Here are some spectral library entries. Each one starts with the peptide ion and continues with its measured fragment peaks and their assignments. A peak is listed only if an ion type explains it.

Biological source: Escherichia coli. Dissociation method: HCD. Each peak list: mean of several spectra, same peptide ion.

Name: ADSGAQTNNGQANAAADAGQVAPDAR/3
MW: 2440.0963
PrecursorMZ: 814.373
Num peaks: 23
175.12 12 y1
187.07 13 b2
213.09 5 internal PD
229.13 4 y2-NH3
246.16 100 y2
313.11 7 b4-H2O
331.12 6 b4
361.18 5 y3
384.15 6 b5-H2O
402.16 16 b5
441.21 7 y4-NH3
458.24 64 y4
529.27 82 y5
530.22 14 b6
628.34 48 y6
631.27 7 b7
756.40 16 y7
796.40 6 y8-NH3
884.46 28 y9
999.49 35 y10
1027.42 6 b11-NH3
1070.52 32 y11
1141.56 17 y12
Certainty: 99%

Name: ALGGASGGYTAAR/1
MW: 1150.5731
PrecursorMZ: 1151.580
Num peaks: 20
112.09 18 Imm-R-NH3
129.11 3 Imm-R
136.08 3 Imm-Y
157.11 3 y1-H2O
173.09 3 internal TA
175.12 100 y1
246.16 6 y2
317.19 13 y3
370.21 3 b5
418.24 9 y4
695.34 5 y7
706.35 6 a9
716.34 5 b9-H2O
734.35 5 b9
765.35 3 y8-NH3
782.38 3 y8
817.39 6 b10-H2O
835.39 3 b10
977.47 4 b12
1133.56 50 precursor-H2O
Certainty: 99%